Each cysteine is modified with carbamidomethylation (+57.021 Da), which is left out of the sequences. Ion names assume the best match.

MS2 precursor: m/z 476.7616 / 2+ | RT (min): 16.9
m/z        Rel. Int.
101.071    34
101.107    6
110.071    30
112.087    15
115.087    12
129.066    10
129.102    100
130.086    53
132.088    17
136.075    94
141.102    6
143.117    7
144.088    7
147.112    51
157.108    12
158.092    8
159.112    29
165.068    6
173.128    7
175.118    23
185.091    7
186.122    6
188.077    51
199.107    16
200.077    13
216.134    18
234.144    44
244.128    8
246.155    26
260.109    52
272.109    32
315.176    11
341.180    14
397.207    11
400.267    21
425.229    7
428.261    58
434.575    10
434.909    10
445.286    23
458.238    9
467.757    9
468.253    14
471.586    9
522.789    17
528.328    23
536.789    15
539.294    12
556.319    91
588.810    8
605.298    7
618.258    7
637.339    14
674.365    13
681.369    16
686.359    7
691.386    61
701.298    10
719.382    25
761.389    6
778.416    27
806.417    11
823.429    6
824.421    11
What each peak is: imm Q at 101.071, imm K at 101.107, imm R-NH3 at 112.087, y1-H2O at 129.102, y1-NH3 at 130.086, imm Y at 136.075, y1 at 147.112, y2-H2O at 216.134, y2 at 234.144, b3 at 315.176, y3 at 397.207, a4 at 400.267, b4 at 428.261, precursor-H2O 2+ at 467.757, precursor-NH3 2+ at 468.253, b5-NH3 at 539.294, b5 at 556.319, a6 at 691.386, b6 at 719.382, a7 at 778.416, b7 at 806.417
Sequence: RASIQYSK (prob. 99%)
Mods: none; Elemental formula: C41H69N13O13; Theoretical neutral mass: 951.5138 Da; Bonds covered: 5 of 7; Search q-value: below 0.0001; From protein: ADP-ribosyl cyclase/cyclic ADP-ribose hydrolase 2 (BST1, Q10588); Species: Homo sapiens; Precursor neutral mass: 951.509 Da; Stretches of unproven order: R1-S3

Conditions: Species listed for the study: Mycobacterium tuberculosis and Homo sapiens. Proteins digested by filter-aided sample preparation (FASP) with trypsin; shotgun LC-MS/MS on an Ultimate 3000 nano-LC coupled to a Q Exactive mass spectrometer, data-dependent acquisition. Experimental condition: extract: FASP tryptic digest. Enzyme: trypsin. The fragmentation method was HCD, and the measurements were made on Q Exactive.